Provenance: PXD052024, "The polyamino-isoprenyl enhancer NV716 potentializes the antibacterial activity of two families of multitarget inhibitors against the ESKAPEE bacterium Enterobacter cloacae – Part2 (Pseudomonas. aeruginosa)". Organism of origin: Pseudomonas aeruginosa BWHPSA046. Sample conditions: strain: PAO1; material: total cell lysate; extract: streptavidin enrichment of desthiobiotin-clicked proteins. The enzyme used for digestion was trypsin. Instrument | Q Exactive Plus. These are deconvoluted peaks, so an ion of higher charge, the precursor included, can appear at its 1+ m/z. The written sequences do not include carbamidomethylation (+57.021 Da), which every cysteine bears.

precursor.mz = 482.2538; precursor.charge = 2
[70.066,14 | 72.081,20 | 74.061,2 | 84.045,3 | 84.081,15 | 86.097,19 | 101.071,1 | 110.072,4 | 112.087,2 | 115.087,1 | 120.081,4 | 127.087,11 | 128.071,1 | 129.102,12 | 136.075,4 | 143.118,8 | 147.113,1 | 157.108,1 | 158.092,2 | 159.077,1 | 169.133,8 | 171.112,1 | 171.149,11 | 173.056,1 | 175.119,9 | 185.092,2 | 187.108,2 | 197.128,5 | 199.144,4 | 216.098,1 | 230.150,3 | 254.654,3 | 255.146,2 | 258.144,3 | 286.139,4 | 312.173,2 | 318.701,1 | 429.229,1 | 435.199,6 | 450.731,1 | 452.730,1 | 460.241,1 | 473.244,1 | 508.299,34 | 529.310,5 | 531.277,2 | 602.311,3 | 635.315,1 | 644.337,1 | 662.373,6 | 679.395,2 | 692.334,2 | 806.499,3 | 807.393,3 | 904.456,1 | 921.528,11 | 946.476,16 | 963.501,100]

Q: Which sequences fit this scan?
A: {"RYDLSGPR": "99%"}

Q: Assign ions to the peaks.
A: {"y1": 175.119, "y5": 529.310, "y6": 644.337, "y7": 807.393, "b3": 435.199, "b5": 635.315, "b6": 692.334, "y1-18": 157.108, "y1-17": 158.092, "y2-17": 255.146, "p": 963.501, "imm(P)": 70.066, "imm(L/I)": 86.097, "imm(R-17)": 112.087, "imm(Y)": 136.075}

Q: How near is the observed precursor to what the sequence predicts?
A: Using the theoretical m/z of 482.2540, one obtains an error of -0.3 ppm.